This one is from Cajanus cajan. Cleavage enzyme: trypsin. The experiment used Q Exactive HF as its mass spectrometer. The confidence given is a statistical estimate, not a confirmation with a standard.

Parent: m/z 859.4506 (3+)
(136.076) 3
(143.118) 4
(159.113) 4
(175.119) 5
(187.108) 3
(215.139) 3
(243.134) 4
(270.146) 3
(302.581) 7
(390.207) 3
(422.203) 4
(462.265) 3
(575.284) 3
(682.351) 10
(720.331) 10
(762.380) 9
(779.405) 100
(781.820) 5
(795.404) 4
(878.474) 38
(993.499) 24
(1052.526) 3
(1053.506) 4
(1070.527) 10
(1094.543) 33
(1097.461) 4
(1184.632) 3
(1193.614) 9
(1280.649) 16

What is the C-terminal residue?
That is arginine (R).

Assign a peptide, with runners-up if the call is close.
IEQGFGPNGLGILSVTDVPGYSSLR, almost certain

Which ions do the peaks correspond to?
- 136.08: immonium Y
- 159.11: internal-SV-CO
- 175.12: y1
- 187.11: internal-SV
- 215.14: a2
- 243.13: b2
- 390.21: y7++
- 462.27: y4
- 575.28: b5
- 682.35: y6
- 762.38: y7-NH3
- 779.41: y7
- 878.47: y8
- 993.50: y9
- 1052.53: b11-H2O
- 1053.51: b11-NH3
- 1070.53: b11
- 1094.54: y10
- 1193.61: y11
- 1280.65: y12

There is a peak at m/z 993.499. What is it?
Identity of m/z 993.499: y9 - the last 9 residues (DVPGYSSLR), charge 1+.

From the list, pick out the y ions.
y1, y4, y6, y7, y8, y9, y10, y11 and y12.

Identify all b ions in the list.
b2, b5 and b11.